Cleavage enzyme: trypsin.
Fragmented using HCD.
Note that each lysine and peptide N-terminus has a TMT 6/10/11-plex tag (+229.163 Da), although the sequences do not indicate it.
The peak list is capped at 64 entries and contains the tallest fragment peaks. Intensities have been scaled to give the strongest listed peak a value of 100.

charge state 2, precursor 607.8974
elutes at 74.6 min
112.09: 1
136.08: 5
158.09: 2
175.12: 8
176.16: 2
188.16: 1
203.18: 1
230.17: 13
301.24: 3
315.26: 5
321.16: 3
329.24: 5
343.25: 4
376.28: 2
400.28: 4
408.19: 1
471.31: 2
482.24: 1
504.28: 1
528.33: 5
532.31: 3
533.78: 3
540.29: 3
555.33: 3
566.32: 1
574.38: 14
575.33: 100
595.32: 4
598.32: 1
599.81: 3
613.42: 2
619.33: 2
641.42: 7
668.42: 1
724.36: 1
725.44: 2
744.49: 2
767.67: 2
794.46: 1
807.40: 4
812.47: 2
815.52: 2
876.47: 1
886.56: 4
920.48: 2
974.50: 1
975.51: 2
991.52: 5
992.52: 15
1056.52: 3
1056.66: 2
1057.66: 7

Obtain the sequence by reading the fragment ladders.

Neutral mass 1213.780 Da (precursor m/z 607.8974, 2+).

y series (read from the C-terminus; start 19.018, water plus a proton):
y1 376.28: +357.26 = K(+229.16)
y3 574.38: +198.10 = a gap that may be P + T (this step gives no order)
y5 744.49: +170.11 = a gap that may be A + V, or G + L/I (this step gives no order)
y6 815.52: +71.03 = A
y7 886.56: +71.04 = A
Last y -> MH+ (whole peptide): 328.23 = V with the terminal +229.16

The b series is read from the N-terminus and starts from a proton (1.007):
b1 329.24: +328.23 = V with the terminal +229.16
b2 400.28: +71.04 = A
b3 471.31: +71.03 = A
b4 528.33: +57.02 = G
b5 641.42: +113.09 = L/I
Spacing between the final b ion and MH+ minus water: 555.36 = an open gap

From these steps alone: VAAGL[198.10]K. I and L are not distinguished.

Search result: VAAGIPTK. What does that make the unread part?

- PT: calculated 198.100, observed 198.10
The whole peptide comes to 1213.780 Da, against 1213.780 measured.

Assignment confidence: high, 99%
Fragment ions: tag ion 230.17, a1+ 301.24, b1+ 329.24, y1+ 376.28, b2+ 400.28, b3+ 471.31, b4+ 528.33, y3+ 574.38, a5+ 613.42, b5+ 641.42, y5+ 744.49, y6+ 815.52, y7+ 886.56